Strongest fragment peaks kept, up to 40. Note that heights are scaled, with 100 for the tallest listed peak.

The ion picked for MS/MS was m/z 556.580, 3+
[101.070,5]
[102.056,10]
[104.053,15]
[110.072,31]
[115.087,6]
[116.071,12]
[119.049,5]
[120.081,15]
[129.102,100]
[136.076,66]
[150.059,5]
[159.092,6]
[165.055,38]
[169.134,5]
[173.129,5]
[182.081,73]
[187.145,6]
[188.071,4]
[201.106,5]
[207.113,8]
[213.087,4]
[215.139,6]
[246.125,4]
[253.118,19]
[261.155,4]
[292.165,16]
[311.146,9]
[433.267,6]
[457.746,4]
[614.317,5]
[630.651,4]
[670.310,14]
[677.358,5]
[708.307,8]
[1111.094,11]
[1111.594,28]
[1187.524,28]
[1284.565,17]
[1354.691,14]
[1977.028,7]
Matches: {"YKSFSKESDDPMAY": 0.90}
Chemical formula: C74H106N16O26S
Calculated monoisotopic mass: 1666.7185 Da
Intensity explained: 43%
Organism: Mus musculus
Neutral mass: 1666.718 Da
Residues whose order the peaks leave open: Y1-K2, S3-D10
Ion assignments: {"y1": 182.08, "Imm-Y": 136.08, "b10": 1187.52, "y2": 253.12, "b11": 1284.57, "b2": 292.17, "Imm-M": 104.05, "Imm-F": 120.08, "Imm-E": 102.06, "b12++": 708.31, "int(DP)": 213.09}

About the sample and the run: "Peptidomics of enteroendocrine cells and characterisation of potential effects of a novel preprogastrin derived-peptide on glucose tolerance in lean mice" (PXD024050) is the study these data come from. Source organism: Mus musculus. FACS-sorted cells or tissue homogenised in 6 M guanidine HCl, 80% acetonitrile precipitation, HLB µElution SPE, reduction and alkylation; nano-flow LC-MS/MS on Q Exactive Plus, data-dependent acquisition, PEAKS identification. No protease digestion was performed before the peptides were measured.